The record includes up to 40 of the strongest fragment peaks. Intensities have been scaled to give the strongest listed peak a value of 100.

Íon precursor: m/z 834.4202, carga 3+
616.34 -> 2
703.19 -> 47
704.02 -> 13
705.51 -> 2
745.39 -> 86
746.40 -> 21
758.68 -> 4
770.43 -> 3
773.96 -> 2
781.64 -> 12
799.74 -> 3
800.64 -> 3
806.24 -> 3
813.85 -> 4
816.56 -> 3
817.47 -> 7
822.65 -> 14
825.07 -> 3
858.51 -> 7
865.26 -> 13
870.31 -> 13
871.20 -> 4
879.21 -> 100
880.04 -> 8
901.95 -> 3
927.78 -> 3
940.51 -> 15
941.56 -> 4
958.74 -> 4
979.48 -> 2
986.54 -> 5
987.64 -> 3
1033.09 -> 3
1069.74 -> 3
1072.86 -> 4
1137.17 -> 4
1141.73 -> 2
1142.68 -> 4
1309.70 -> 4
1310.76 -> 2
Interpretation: GIDTTKNPIPFEMAQIPGPEM(ox)AK - 85%; or AVDTTKNPIPFEMAQIPGPEM(ox)AK - 5%
More than one peptide fits the precursor and some of the fragments.
PTMs: oxidation on M21 | Formula: C110H177N27O35S2 | Calculated monoisotopic mass: 2500.2342 Da | Mass error: +1.8 ppm | Matched intensity: 66% | Bonds covered: 7 of 22 | Observed mass: 2500.239 Da | Residues whose order the peaks leave open: G1-K6, N7-I9, P10-A14, G18-M21, A22-K23
Assigned peaks (top candidate): b_16²⁺ (879.21), y_7 (745.39), y_7 iso1 (746.40), b_9 (940.51), b_15²⁺ (822.65), b_16-H2O²⁺ (870.31), y_14²⁺ (781.64), y_8 (858.51), y_9 (986.54), b_14²⁺ (758.68), b_21²⁺ (1142.68), b_9 iso1 (941.56), y_9 iso1 (987.64), b_17²⁺ (927.78), b_6 (616.34)

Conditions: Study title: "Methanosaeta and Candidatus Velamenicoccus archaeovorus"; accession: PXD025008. The sample: run type: fraction series; organism: Methanosaeta and Candidatus Velamenicoccus archaeovorus (enrichment culture); material: cells; medium: methanogenic medium with limonene as carbon source; fraction: gel slice 10. Digestion was done with trypsin. Data were collected with CID fragmentation on LTQ Orbitrap Velos. Fragment m/z values are accurate only to about 0.5.